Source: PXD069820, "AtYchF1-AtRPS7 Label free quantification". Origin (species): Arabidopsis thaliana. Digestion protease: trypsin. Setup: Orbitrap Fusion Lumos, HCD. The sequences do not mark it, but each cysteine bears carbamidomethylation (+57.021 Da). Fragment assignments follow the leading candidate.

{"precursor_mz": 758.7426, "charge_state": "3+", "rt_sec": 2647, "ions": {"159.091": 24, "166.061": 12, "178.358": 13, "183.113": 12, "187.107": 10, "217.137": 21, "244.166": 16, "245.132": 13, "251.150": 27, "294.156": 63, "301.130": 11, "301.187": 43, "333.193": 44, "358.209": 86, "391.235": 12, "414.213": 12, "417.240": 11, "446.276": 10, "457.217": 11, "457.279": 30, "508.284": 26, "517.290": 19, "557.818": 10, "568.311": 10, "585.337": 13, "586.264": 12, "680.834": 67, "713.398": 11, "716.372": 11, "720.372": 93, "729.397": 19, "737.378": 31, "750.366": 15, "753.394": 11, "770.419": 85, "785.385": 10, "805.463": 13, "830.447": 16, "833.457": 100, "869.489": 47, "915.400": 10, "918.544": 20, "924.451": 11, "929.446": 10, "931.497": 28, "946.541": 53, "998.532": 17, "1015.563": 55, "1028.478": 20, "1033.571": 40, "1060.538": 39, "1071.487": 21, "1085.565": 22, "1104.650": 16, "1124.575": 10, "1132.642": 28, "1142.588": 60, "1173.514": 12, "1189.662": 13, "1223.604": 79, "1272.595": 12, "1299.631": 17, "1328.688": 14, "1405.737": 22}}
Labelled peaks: 187.11 -> y2-17 | 301.19 -> y3 | 358.21 -> y4 | 457.28 -> y5 | 508.28 -> b9-18(2+) | 517.29 -> b9(2+) | 557.82 -> b10-18(2+) | 568.31 -> y6-17 | 585.34 -> y6 | 713.40 -> y7 | 720.37 -> b6 | 753.39 -> y8-17 | 770.42 -> y8 | 805.46 -> a7 | 833.46 -> b7 | 869.49 -> y9 | 918.54 -> a8 | 946.54 -> b8 | 998.53 -> y10 | 1015.56 -> b9-18 | 1033.57 -> b9 | 1085.57 -> y11 | 1104.65 -> a10 | 1124.58 -> y12-18 | 1132.64 -> b10 | 1142.59 -> y12 | 1189.66 -> b11 | 1328.69 -> y14 | 1405.74 -> b13
Candidates:
#1 RYLTGEIISVGSEVGQQVGPGK (confident, 99%)
Formula: C99H164N28O33; Matched intensity: 57%; Bond coverage: 14 of 21; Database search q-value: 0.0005; Cleavage: one end was not made by the enzyme; Stretches of unproven order: R1-E6, P20-K22